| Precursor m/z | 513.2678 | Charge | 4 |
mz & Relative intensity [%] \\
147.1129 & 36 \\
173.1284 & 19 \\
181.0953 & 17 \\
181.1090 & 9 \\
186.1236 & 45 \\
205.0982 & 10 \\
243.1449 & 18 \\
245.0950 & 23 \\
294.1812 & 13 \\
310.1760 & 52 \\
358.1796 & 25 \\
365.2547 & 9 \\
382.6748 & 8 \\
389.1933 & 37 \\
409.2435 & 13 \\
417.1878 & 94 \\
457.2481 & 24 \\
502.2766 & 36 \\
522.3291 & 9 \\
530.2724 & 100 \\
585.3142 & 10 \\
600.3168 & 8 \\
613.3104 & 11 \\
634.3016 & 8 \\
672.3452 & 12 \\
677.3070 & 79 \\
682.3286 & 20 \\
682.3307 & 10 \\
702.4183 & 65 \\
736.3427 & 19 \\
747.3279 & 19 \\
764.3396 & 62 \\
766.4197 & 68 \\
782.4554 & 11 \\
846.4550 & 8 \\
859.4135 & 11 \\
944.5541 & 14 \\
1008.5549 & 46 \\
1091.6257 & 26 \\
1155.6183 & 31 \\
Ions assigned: [(147.1129, "y1 +K"), (310.1760, "y2 +Y"), (409.2435, "y3 +V"), (522.3291, "y4 +I"), (766.4197, "y6 +PM[Oxidation]"), (1008.5549, "y9 +GGK"), (1155.6183, "y10 +F"), (702.4183, "y6-CH4SO"), (944.5541, "y9-CH4SO"), (1091.6257, "y10-CH4SO"), (417.1878, "b4-H2O"), (530.2724, "b5-H2O"), (677.3070, "b6-H2O"), (764.3396, "b7-H2O"), (382.6748, "b7-H2O++"), (186.1236, "internal GK"), (205.0982, "internal FG"), (243.1449, "internal GGK"), (245.0950, "internal PM[Oxidation]"), (358.1796, "internal PM[Oxidation]I"), (457.2481, "internal PM[Oxidation]IV")]
Rank 1: EPAHLM[Oxidation]SLFGGKPM[Oxidation]IVYK (highly likely, 90%)
PTMs: oxidation on M6 and oxidation on M14
Formula: C94H148N22O25S2
Theoretical neutral mass: 2049.0427 Da
Mass error: -0.3 ppm
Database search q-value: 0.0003
Protein: Gelsolin (GSN, A0A8I3P0N3)
Position in protein: 620-637
Residues whose order the peaks leave open: E1-L8, G10-K12, P13-M14

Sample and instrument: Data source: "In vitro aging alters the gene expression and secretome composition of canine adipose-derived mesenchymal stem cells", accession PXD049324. This sample is of Canis lupus familiaris origin. The protease used was trypsin. Measured on Q Exactive Plus.